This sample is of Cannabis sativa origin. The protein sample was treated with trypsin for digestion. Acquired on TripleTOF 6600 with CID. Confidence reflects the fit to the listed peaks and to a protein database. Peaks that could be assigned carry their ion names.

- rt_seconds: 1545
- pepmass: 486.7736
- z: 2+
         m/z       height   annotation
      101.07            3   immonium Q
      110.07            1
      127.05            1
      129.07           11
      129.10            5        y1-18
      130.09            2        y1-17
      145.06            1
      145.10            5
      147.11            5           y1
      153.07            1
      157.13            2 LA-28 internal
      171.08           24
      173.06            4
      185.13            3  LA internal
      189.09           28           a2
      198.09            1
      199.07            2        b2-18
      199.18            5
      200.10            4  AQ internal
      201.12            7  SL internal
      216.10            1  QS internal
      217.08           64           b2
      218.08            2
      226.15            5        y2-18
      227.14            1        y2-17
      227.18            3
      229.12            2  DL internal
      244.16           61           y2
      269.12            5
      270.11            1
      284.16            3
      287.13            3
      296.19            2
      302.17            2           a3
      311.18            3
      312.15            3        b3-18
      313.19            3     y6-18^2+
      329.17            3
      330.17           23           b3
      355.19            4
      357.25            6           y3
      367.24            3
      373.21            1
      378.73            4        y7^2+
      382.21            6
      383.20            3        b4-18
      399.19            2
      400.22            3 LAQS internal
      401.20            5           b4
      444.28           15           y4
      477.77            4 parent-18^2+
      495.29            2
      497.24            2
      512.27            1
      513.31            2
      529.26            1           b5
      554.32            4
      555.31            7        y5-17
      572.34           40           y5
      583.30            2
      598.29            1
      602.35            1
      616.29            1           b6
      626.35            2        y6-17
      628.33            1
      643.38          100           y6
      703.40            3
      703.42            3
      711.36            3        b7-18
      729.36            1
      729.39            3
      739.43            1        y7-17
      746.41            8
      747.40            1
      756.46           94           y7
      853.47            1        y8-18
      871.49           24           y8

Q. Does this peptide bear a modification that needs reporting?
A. Negative.

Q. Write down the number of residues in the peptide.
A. 9 amino acid residues.

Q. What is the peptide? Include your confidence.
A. TDLAQSLPK (prob. 0.99)